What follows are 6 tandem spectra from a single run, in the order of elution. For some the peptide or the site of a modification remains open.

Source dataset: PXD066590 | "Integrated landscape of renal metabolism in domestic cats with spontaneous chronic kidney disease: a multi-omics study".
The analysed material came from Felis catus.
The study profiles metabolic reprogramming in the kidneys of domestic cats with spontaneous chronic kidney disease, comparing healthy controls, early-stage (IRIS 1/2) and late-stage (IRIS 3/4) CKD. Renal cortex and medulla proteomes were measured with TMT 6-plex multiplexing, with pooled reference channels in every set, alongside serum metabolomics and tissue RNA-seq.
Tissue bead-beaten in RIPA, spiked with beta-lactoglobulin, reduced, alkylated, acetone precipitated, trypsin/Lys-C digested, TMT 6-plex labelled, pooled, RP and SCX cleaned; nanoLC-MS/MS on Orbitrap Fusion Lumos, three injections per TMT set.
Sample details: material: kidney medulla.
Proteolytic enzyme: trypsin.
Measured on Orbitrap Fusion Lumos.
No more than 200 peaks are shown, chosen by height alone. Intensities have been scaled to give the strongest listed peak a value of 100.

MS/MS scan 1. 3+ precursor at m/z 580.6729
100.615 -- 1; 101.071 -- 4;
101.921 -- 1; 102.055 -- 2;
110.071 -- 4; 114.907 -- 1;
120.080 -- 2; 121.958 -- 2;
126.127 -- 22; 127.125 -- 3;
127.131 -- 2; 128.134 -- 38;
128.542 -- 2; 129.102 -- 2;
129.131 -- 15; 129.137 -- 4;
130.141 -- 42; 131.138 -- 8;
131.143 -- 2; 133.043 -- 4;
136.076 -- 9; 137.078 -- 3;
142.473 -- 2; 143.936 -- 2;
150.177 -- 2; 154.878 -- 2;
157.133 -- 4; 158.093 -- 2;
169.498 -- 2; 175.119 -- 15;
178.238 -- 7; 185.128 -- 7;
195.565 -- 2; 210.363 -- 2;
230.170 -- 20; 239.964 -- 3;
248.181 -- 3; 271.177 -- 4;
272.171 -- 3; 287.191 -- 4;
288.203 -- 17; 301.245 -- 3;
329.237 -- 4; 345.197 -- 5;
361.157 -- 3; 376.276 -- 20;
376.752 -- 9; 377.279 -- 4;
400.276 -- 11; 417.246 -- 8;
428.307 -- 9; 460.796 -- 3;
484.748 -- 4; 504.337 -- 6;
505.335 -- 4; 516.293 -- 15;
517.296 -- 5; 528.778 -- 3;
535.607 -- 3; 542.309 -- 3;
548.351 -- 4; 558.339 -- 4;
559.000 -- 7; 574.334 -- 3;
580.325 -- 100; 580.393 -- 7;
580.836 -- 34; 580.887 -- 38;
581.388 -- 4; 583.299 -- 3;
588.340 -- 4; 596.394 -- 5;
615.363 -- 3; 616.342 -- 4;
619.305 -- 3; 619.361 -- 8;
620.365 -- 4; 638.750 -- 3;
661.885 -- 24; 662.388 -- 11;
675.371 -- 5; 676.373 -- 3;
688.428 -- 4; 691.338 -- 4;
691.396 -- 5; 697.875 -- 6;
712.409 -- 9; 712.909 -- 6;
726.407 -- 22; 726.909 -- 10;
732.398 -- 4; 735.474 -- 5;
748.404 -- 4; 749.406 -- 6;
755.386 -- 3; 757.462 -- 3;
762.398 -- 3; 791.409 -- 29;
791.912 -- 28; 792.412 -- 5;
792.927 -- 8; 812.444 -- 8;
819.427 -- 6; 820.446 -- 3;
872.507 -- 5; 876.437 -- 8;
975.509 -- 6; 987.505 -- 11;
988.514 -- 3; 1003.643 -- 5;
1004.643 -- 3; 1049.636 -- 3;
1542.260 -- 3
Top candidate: [TMT6plex]-GLPVRPASLSDELR picked at isotope +1 [99%]
Labelled peaks: tag reporter at 130.141; tag reporter at 128.134; b11++ at 661.885; b12++ at 726.407; tag reporter at 126.127; tag ion at 230.170; y2 at 288.203; tag reporter at 129.131; y1 at 175.119; b11++ M+1 at 662.388; y9 at 987.505; b2 at 400.276; b12++ M+1 at 726.909; b5++ at 376.752; tag reporter at 131.138; y3 at 417.246; y7 at 819.427; b5-NH3 at 735.474; b4 at 596.394; tag reporter at 129.137; y2-NH3 at 271.177; b1 at 287.191; y5 at 619.305; y9 M+1 at 988.514; parent-H2O+++ at 574.334; b7++ at 460.796; tag reporter at 127.125; E immonium at 102.055; y1-NH3 at 158.093; tag reporter at 131.143; tag reporter at 127.131

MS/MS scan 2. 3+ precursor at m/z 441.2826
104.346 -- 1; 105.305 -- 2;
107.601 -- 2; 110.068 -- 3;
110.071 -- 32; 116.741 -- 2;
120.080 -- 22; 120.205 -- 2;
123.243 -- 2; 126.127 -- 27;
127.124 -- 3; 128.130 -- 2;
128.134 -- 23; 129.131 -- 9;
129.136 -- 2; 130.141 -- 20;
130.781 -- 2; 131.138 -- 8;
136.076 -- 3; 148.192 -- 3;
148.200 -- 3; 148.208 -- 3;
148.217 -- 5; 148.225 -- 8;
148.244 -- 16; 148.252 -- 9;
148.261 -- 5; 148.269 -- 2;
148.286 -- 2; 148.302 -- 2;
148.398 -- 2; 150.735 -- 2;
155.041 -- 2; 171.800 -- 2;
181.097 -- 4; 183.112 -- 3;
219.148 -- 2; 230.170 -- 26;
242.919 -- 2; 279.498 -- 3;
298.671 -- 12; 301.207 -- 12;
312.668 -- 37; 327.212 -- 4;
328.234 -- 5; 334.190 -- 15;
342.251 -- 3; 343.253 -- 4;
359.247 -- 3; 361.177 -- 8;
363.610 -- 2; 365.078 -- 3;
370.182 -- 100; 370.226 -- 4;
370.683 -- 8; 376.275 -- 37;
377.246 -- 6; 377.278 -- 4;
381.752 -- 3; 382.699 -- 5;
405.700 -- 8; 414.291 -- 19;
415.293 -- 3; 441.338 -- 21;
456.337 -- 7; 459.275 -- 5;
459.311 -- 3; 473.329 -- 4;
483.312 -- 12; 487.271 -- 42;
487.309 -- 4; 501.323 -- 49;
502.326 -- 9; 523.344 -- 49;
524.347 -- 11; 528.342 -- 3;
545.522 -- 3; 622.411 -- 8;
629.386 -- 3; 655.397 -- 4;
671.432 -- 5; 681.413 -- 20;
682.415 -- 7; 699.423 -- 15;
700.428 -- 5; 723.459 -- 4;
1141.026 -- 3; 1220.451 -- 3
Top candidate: [TMT6plex]-ALSPTVFK[TMT6plex] picked at isotope +1 [99%]
Labelled peaks: b3 at 501.323; y2 at 523.344; y1 at 376.275; tag reporter at 126.127; tag ion at 230.170; tag reporter at 128.134; F immonium at 120.080; b5-H2O at 681.413; tag reporter at 130.141; b2 at 414.291; b5 at 699.423; b1 at 301.207; b3-H2O at 483.312; y2 M+1 at 524.347; b3 M+1 at 502.326; tag reporter at 129.131; tag reporter at 131.138; y3 at 622.411; b5-H2O M+1 at 682.415; b5 M+1 at 700.428; a5 at 671.432; a3 at 473.329; y1 M+1 at 377.278; y4 at 723.459; tag reporter at 127.124; b2 M+1 at 415.293; y1-NH3 at 359.247; tag reporter at 128.130; tag reporter at 129.136

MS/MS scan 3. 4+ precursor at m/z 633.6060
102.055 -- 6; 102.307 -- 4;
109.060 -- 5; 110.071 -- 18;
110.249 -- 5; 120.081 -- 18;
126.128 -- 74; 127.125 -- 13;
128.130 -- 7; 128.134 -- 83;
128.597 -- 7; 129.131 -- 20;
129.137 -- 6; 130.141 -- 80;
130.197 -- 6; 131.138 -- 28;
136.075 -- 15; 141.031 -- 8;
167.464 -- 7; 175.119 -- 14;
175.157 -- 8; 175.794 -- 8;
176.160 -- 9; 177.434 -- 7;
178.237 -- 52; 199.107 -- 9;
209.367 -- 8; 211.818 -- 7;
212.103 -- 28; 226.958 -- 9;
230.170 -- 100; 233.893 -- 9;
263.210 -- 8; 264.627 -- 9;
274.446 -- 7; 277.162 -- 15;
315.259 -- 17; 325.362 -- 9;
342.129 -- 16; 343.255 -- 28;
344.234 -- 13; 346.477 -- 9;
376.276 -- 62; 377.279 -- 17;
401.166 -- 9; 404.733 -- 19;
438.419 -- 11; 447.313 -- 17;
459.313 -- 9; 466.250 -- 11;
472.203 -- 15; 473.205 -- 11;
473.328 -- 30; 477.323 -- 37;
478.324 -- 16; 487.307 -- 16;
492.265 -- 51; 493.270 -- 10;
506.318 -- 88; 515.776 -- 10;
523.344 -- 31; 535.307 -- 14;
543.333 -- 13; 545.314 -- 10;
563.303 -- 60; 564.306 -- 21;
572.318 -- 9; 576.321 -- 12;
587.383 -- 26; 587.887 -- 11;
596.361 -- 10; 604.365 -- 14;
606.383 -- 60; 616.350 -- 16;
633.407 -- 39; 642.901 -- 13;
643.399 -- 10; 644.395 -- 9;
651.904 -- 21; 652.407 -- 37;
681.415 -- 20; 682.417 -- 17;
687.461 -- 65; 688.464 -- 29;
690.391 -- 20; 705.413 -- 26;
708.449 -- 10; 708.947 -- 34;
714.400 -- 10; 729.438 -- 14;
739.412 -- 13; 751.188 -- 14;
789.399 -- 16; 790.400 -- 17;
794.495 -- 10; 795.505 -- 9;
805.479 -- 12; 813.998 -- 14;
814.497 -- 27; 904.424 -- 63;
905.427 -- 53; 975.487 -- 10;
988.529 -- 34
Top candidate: [TMT6plex]-FDAPEDPNLEK[TMT6plex]EPLTK[TMT6plex] picked at isotope +1 [99%]
Labelled peaks: tag ion at 230.170; tag reporter at 128.134; tag reporter at 130.141; tag reporter at 126.128; y4 at 687.461; b6 at 904.424; y1 at 376.276; b3 at 563.303; b6 M+1 at 905.427; b2 at 492.265; y2 at 477.323; y7++ M+1 at 652.407; y8++ M+1 at 708.947; y4 M+1 at 688.464; tag reporter at 131.138; y10++ M+1 at 814.497; y6++ at 587.383; b3 M+1 at 564.306; y7++ at 651.904; tag reporter at 129.131; F immonium at 120.081; b5 M+1 at 790.400; y1 M+1 at 377.279; internal PED at 342.129; b5 at 789.399; internal EK[TMT6plex]E at 616.350; y2 M+1 at 478.324; a3 at 535.307; internal LEK[TMT6plex]E at 729.438; y10++ at 813.998; tag reporter at 127.125; y7-H2O++ at 642.901; y4++ at 344.234; y10-NH3++ at 805.479; y6++ M+1 at 587.887; b2 M+1 at 493.270; y8++ at 708.449; y7-H2O++ M+1 at 643.399; y2-H2O at 459.313; tag reporter at 128.130; tag reporter at 129.137; E immonium at 102.055

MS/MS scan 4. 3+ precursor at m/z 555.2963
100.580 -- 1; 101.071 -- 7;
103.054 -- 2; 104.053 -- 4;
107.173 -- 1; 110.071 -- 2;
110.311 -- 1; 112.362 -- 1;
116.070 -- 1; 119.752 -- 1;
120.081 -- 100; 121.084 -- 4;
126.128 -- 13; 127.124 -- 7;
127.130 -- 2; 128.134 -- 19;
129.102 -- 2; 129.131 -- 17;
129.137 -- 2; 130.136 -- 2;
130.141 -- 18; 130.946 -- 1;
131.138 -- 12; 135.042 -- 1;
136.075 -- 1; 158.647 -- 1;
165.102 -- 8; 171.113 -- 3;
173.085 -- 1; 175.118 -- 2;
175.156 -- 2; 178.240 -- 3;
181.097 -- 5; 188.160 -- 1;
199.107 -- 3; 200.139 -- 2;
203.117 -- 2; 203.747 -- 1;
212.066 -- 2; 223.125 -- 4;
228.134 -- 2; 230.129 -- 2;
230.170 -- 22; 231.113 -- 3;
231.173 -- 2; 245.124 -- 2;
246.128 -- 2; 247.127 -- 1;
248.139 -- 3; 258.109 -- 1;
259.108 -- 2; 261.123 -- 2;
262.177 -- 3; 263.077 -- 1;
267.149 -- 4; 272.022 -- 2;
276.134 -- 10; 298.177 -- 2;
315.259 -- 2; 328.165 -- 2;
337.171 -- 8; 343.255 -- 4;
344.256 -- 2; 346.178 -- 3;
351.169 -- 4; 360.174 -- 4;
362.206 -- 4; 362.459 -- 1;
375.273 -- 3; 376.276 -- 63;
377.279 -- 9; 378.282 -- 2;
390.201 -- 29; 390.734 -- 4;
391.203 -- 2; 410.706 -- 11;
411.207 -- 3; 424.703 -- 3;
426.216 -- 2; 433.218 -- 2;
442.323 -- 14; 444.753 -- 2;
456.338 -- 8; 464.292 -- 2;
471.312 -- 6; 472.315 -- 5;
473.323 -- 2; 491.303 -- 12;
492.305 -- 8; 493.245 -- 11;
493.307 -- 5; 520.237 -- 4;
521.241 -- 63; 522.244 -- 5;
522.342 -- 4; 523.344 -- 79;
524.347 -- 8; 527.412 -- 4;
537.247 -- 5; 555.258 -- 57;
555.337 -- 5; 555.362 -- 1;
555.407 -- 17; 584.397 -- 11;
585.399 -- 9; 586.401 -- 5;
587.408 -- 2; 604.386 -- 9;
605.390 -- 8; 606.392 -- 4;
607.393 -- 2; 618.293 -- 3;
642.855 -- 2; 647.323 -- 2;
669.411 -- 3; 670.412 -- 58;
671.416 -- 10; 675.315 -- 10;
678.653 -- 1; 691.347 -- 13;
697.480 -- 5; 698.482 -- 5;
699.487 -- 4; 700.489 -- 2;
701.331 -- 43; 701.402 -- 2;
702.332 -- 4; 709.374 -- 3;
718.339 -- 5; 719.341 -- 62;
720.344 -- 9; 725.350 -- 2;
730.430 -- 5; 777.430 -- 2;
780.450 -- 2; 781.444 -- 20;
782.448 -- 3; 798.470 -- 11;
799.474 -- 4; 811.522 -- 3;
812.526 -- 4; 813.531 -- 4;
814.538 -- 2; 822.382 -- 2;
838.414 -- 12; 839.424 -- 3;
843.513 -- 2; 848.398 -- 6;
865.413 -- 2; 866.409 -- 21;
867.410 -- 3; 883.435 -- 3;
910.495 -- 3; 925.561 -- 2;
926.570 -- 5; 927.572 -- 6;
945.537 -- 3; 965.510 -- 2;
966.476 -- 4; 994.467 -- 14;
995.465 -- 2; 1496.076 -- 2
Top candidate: not identified

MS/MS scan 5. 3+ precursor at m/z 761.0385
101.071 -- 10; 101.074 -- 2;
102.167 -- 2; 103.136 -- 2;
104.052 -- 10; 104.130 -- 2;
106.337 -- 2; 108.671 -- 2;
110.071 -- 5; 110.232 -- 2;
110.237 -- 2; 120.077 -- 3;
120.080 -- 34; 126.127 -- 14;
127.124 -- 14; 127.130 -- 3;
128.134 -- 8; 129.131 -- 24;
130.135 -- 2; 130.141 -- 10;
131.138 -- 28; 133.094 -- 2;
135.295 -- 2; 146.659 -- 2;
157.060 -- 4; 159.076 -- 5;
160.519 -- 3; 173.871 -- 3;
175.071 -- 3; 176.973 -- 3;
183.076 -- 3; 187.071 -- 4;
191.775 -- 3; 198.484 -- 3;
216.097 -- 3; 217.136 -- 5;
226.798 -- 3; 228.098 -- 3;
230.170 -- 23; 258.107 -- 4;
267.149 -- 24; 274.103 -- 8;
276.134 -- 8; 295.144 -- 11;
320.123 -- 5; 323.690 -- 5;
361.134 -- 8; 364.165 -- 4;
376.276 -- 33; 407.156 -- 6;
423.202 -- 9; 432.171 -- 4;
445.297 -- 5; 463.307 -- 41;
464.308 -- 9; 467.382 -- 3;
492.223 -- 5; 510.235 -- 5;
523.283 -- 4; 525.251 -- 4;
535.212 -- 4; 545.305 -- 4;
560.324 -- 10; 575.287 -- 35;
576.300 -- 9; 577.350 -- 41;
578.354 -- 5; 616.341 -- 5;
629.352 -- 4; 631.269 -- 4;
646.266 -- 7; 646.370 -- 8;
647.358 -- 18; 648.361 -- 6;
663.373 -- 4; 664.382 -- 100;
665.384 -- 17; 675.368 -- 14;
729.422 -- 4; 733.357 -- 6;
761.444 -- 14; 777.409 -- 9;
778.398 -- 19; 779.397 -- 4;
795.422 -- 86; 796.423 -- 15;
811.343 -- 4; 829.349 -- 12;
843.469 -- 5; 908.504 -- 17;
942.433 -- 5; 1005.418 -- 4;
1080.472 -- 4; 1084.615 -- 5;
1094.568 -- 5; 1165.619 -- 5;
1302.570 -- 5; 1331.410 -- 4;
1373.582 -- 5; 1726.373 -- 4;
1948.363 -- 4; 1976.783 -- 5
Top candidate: FFQSFGDLSSADAIMSNSK[TMT6plex] [99%]
Labelled peaks: y4 at 664.382; y5 at 795.422; y2 at 463.307; y3 at 577.350; F immonium at 120.080; y1 at 376.276; tag reporter at 131.138; tag reporter at 129.131; a2 at 267.149; tag ion at 230.170; y5-NH3 at 778.398; y4-NH3 at 647.358; y6 at 908.504; y4 M+1 at 665.384; y5 M+1 at 796.423; tag reporter at 127.124; tag reporter at 126.127; b7 at 829.349; b2 at 295.144; y3-NH3 at 560.324; Q immonium at 101.071; M immonium at 104.052; tag reporter at 130.141; y5-H2O at 777.409; b3 at 423.202; y2 M+1 at 464.308; tag reporter at 128.134; internal SAD at 274.103; internal SSAD at 361.134; internal FQ at 276.134; y4-H2O at 646.370; y4-NH3 M+1 at 648.361; internal SFGD at 407.156; y4-H2O++ at 323.690; b8 at 942.433; internal SA at 159.076; y3 M+1 at 578.354; b4-H2O at 492.223; internal FGD at 320.123; b4 at 510.235; b12 at 1302.570; y2-H2O at 445.297; y8 at 1094.568; y5-NH3 M+1 at 779.397; b7-H2O at 811.343; internal SS-H2O at 157.060; internal AD at 187.071; internal ADA at 258.107; tag reporter at 127.130; internal SS at 175.071; internal QS at 216.097; tag reporter at 130.135

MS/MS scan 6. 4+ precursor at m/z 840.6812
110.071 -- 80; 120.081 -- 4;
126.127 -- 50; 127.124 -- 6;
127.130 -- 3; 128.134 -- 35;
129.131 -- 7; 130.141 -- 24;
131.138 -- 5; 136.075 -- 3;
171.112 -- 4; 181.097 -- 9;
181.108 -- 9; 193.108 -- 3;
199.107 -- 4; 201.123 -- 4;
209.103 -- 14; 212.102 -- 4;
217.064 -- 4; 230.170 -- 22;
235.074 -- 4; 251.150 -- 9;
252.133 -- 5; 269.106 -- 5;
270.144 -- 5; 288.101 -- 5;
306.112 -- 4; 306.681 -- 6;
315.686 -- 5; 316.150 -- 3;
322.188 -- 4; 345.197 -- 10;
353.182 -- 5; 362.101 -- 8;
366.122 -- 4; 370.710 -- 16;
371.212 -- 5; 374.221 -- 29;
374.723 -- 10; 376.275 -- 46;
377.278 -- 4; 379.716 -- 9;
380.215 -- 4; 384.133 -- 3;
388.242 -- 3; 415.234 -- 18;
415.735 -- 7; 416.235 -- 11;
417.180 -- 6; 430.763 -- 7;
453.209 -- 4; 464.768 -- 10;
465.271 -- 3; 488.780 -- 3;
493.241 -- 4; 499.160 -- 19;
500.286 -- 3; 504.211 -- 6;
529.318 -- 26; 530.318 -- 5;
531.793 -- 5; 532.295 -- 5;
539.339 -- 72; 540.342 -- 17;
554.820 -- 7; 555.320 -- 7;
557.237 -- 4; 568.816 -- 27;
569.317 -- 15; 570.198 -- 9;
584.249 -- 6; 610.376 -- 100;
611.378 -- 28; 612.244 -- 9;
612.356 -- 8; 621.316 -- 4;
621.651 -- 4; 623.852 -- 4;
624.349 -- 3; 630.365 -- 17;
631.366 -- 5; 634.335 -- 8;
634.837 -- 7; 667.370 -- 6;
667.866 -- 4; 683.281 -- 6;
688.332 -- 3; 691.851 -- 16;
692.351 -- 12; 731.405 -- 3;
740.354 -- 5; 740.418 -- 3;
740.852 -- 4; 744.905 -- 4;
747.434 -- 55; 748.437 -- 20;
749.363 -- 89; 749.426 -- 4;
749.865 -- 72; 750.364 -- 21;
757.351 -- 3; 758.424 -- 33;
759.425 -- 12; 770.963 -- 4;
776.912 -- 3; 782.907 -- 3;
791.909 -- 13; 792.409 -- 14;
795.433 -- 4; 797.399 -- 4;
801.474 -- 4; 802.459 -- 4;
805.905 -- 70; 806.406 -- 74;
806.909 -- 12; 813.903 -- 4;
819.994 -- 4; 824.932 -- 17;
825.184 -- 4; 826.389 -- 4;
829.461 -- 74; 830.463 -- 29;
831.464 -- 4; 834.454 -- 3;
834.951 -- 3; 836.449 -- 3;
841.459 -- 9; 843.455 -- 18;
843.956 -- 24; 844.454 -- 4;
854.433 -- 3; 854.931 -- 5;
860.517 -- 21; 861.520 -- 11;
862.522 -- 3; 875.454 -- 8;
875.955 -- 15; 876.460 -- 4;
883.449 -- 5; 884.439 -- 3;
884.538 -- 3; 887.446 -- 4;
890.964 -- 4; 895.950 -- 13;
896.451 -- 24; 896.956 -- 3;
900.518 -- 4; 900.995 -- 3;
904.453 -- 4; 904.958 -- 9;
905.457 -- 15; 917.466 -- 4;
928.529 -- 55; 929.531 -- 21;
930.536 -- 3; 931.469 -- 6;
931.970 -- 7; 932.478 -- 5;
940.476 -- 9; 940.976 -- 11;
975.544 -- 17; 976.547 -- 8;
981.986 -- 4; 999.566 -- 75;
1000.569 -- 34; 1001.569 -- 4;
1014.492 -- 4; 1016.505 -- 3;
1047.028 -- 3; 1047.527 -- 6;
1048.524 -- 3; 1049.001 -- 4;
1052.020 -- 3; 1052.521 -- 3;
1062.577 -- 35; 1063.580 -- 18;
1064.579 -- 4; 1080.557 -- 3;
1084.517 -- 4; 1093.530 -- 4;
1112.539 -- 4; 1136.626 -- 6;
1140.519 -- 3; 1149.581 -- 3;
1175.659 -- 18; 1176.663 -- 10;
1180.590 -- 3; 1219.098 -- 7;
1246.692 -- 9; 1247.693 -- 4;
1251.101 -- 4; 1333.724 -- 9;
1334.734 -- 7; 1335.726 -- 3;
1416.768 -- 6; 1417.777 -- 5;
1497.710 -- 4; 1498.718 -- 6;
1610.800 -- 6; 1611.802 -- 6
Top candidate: [TMT6plex]-DALTQAVAHMDDLPTAM[Oxidation]SALSDLHAYK[TMT6plex] [99%]
Labelled peaks: y3 at 610.376; b12++ at 749.363; H immonium at 110.071; b8 at 999.566; b6 at 829.461; b13++ M+1 at 806.406; b12++ M+1 at 749.865; y2 at 539.339; b13++ at 805.905; b7 at 928.529; y4 at 747.434; tag reporter at 126.127; y1 at 376.275; tag reporter at 128.134; y7 at 1062.577; b8 M+1 at 1000.569; b5 at 758.424; b6 M+1 at 830.463; y4++ at 374.221; y3 M+1 at 611.378; b9++ at 568.816; b3 at 529.318; tag reporter at 130.141; y14-CH4SO++ M+1 at 843.956; b15-H2O++ M+1 at 896.451; tag ion at 230.170; y5 at 860.517; b7 M+1 at 929.531; b12++ M+2 at 750.364; y4 M+1 at 748.437; internal HMDD at 499.160; y7 M+1 at 1063.580; y8 at 1175.659; y14-CH4SO++ at 843.455; y2 M+1 at 540.342; b4 at 630.365; y6 at 975.544; b11++ at 691.851; y14++ M+1 at 875.955; b15++ M+1 at 905.457; b9++ M+1 at 569.317; internal AH at 209.103; b15-H2O++ at 895.950; b11++ M+1 at 692.351; b5 M+1 at 759.425; b13++ M+2 at 806.909; b16++ M+1 at 940.976; y5 M+1 at 861.520; y8 M+1 at 1176.663; b1 at 345.197; y4++ M+1 at 374.723; internal PT-H2O at 181.097; internal LH at 251.150; internal AH-CO at 181.108; y9 at 1246.692; b16++ at 940.476; b15++ at 904.958; y10 at 1333.724; y14++ at 875.454; internal MDD at 362.101; b10++ at 634.335; b4-H2O at 612.356; y6 M+1 at 976.547; y10 M+1 at 1334.734; y5++ at 430.763; b10++ M+1 at 634.837; tag reporter at 129.131; b16-H2O++ M+1 at 931.970; tag reporter at 127.124; y11-CH4SO at 1416.768; internal PTAM[Oxidation] at 417.180; b13 M+1 at 1611.802; internal PTAM[Oxidation]S at 504.211; b13 at 1610.800; b12 M+1 at 1498.718; b9 at 1136.626; b16-H2O++ at 931.469; y10++ at 667.370; y17++ M+1 at 1047.527; internal PTA at 270.144; tag reporter at 131.138; internal PTA-H2O at 252.133; y7++ at 531.793; b4 M+1 at 631.366; b16-H2O++ M+2 at 932.478; internal AM[Oxidation]S-H2O at 288.101; y11-CH4SO M+1 at 1417.777; internal HM at 269.106; b12-H2O++ at 740.354; y7++ M+1 at 532.295; b3 M+1 at 530.318; b14++ M+1 at 854.931; internal PT at 199.107; internal M[Oxidation]S at 235.074; internal LHA at 322.188; b19-NH3++ at 1084.517; y9++ at 623.852; b8 M+2 at 1001.569; internal M[Oxidation]S-H2O at 217.064; b12-H2O++ M+1 at 740.852; y10++ M+1 at 667.866; internal LS at 201.123; y14-CH4SO++ M+2 at 844.454; b12 at 1497.710; y1 M+1 at 377.278; b13-NH3++ at 797.399; b18-NH3++ at 1049.001; y9 M+1 at 1247.693; y7 M+2 at 1064.579; b6 M+2 at 831.464; y14++ M+2 at 876.460; internal AM[Oxidation]S at 306.112; internal AV at 171.112; internal SDLH at 453.209; y18++ at 1112.539; internal HMD at 384.133; b7 M+2 at 930.536; b15-H2O++ M+2 at 896.956; Y immonium at 136.075; a2 at 388.242; internal LSD at 316.150; y17++ at 1047.028; tag reporter at 127.130; y10 M+2 at 1335.726; y5 M+2 at 862.522; b5-H2O at 740.418; b14++ at 854.433; y9++ M+1 at 624.349